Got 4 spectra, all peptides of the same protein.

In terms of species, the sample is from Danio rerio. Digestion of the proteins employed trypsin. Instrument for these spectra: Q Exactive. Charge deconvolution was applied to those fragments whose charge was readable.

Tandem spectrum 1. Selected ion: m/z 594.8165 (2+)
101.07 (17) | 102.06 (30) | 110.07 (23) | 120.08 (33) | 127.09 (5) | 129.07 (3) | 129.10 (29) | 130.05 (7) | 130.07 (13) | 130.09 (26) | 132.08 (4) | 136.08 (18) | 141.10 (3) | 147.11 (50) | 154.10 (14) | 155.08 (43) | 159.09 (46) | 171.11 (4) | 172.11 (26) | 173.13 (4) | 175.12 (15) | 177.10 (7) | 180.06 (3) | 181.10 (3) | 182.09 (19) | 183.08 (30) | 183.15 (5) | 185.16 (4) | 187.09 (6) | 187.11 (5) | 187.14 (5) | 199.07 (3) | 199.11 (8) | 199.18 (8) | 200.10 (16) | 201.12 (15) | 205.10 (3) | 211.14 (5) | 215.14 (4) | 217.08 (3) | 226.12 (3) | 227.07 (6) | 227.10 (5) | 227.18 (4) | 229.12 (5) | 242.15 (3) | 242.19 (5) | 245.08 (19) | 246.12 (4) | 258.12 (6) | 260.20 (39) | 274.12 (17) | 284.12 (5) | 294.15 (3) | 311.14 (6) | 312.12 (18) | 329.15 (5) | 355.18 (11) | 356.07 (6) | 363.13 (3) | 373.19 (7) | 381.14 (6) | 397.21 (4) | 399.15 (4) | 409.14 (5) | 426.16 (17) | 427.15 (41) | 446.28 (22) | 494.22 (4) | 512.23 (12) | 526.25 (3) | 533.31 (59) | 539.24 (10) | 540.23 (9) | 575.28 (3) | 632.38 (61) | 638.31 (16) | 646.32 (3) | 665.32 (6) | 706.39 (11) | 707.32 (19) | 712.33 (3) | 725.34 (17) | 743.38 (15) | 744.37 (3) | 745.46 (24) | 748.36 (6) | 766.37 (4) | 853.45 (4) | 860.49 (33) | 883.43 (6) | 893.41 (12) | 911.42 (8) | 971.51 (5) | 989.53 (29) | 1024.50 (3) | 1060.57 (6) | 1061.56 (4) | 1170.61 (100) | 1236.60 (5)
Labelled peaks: 101.07 a1 | 102.06 immonium E | 129.10 y1-H2O | 130.09 y1-NH3 | 147.11 y1 | 159.09 immonium W | 172.11 a2 | 182.09 b2-H2O | 183.08 b2-NH3 | 187.11 int(VS) | 200.10 b2 | 201.12 int(DI-CO) | 217.08 int(ED-CO) | 227.07 int(ED-H2O) | 229.12 int(DI) | 242.19 y2-H2O | 245.08 int(ED) | 246.12 int(SW-CO) | 260.20 y2 | 274.12 int(SW) | 311.14 b3-H2O | 312.12 b3-NH3 | 329.15 b3 | 355.18 int(VSW-H2O) | 373.19 int(VSW) | 426.16 b4-H2O | 427.15 b4-NH3 | 446.28 y3 | 533.31 y4 | 539.24 b5-H2O | 540.23 b5-NH3 | 632.38 y5 | 638.31 b6-H2O | 725.34 b7-H2O | 745.46 y6 | 860.49 y7 | 911.42 b8-H2O | 989.53 y8 | 1060.57 y9
Leading candidate: QAEDIVSWLK
Est. probability: 0.99

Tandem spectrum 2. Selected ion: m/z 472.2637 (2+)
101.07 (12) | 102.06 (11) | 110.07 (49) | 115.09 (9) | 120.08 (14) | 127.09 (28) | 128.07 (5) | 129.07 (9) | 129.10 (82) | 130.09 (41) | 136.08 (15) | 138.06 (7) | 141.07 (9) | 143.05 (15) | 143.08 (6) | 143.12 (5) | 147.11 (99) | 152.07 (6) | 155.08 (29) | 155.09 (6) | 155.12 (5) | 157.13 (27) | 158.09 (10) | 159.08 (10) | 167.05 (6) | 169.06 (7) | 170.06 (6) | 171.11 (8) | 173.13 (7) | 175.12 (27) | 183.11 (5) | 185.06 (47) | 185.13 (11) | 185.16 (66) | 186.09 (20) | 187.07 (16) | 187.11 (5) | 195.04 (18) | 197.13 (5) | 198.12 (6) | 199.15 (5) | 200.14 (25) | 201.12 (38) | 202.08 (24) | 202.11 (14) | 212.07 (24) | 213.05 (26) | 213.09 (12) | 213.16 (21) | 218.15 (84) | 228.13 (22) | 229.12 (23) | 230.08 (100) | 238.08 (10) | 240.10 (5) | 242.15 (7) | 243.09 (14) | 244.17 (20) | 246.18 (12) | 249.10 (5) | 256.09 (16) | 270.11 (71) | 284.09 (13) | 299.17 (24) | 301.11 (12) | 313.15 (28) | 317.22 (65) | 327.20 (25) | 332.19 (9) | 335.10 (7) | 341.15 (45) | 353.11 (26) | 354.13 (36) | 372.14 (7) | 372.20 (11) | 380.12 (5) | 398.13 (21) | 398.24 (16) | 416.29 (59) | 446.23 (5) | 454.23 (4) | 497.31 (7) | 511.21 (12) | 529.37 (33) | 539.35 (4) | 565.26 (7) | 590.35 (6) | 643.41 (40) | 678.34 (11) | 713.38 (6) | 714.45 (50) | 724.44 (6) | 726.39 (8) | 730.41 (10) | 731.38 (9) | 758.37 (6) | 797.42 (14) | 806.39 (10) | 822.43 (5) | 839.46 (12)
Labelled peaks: 129.10 y1-H2O | 130.09 y1-NH3 | 147.11 y1 | 200.14 y2-H2O | 201.12 y2-NH3 | 202.08 a2 | 212.07 b2-H2O | 213.05 b2-NH3 | 218.15 y2 | 230.08 b2 | 284.09 b3-NH3 | 299.17 int(ANI) | 301.11 b3 | 317.22 y3 | 327.20 int(NIV) | 398.13 b4-NH3 | 398.24 int(ANIV) | 416.29 y4 | 511.21 b5-NH3 | 529.37 y5 | 643.41 y6 | 714.45 y7 | 797.42 b8
Leading candidate: DNANIVVAK
Est. probability: 0.99

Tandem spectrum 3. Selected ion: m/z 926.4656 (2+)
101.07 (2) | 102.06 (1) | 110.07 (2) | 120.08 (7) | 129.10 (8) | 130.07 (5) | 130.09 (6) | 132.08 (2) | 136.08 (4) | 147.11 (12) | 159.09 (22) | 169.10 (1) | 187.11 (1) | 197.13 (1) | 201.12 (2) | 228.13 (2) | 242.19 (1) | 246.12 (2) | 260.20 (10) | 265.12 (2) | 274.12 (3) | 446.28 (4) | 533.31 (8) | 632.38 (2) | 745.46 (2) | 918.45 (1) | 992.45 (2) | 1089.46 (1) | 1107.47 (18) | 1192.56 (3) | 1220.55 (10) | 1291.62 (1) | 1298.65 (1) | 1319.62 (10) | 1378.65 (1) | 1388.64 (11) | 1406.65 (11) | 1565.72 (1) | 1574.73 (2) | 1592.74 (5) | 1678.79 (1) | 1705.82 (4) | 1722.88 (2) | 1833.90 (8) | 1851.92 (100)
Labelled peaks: 101.07 immonium Q | 102.06 a1 | 129.10 y1-H2O | 130.09 y1-NH3 | 136.08 immonium Y | 147.11 y1 | 159.09 immonium W | 169.10 int(VS-H2O) | 187.11 int(VS) | 242.19 y2-H2O | 246.12 int(SW-CO) | 260.20 y2 | 265.12 a2 | 274.12 int(SW) | 446.28 y3 | 533.31 y4 | 632.38 y5 | 745.46 y6 | 992.45 b9 | 1089.46 b10-H2O | 1107.47 b10 | 1192.56 a11 | 1220.55 b11 | 1319.62 b12 | 1388.64 b13-H2O | 1406.65 b13 | 1574.73 b14-H2O | 1592.74 b14 | 1705.82 b15 | 1722.88 y15 | 1851.92 precursor
Leading candidate: EYSAGRQAEDIVSWLK
Est. probability: 0.99

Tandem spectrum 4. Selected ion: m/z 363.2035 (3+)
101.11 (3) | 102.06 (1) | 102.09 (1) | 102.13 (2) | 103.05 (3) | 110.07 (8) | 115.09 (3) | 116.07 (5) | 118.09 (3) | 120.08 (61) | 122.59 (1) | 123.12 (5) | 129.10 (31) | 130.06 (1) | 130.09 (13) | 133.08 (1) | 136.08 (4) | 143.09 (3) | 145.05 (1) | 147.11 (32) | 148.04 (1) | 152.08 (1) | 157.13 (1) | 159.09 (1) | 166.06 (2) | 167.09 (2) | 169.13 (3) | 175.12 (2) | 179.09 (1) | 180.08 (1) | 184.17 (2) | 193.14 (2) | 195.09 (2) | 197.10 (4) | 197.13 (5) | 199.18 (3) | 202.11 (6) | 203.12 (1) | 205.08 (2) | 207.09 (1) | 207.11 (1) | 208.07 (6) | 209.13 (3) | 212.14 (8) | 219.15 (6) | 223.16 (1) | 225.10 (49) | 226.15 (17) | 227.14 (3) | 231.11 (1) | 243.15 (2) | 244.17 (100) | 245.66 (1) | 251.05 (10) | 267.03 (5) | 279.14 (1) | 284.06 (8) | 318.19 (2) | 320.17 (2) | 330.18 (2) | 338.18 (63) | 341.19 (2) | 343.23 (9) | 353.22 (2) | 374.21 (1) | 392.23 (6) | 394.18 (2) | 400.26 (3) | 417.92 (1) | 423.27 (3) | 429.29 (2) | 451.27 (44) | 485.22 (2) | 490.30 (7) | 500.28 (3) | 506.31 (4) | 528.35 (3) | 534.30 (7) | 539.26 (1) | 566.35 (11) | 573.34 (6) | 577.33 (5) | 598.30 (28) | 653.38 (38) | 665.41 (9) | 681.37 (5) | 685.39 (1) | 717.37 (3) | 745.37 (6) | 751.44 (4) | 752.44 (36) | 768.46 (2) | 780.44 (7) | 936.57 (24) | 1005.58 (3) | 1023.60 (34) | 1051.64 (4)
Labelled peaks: 101.11 immonium K | 110.07 immonium H | 120.08 immonium F | 122.59 y2++ | 129.10 y1-H2O | 130.09 y1-NH3 | 147.11 y1 | 169.13 int(VP-CO) | 197.10 a2 | 197.13 int(VP) | 207.09 b2-H2O | 225.10 b2 | 226.15 y2-H2O | 227.14 y2-NH3 | 244.17 y2 | 245.66 y4++ | 320.17 b3-H2O | 338.18 b3 | 343.23 y3 | 374.21 int(ILM[+15.9949]) | 394.18 int(M[+15.9949]FV) | 423.27 a4 | 451.27 b4 | 490.30 y4 | 534.30 b5-CH4SO | 573.34 y5-CH4SO | 598.30 b5 | 681.37 b6-CH4SO | 717.37 a6 | 745.37 b6 | 780.44 b7-CH4SO | 936.57 y8-CH4SO
Leading candidate: SHILM[+15.9949]FVPK
Est. probability: 0.99

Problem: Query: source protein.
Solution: Protein disulfide-isomerase (p4hb, A0A0R4IPV5).

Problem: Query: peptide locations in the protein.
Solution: EYSAGRQAEDIVSWLK (113-128), QAEDIVSWLK (119-128), SHILMFVPK (253-261), DNANIVVAK (414-422).

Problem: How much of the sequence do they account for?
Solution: 7% of the sequence (34 out of 509 residues).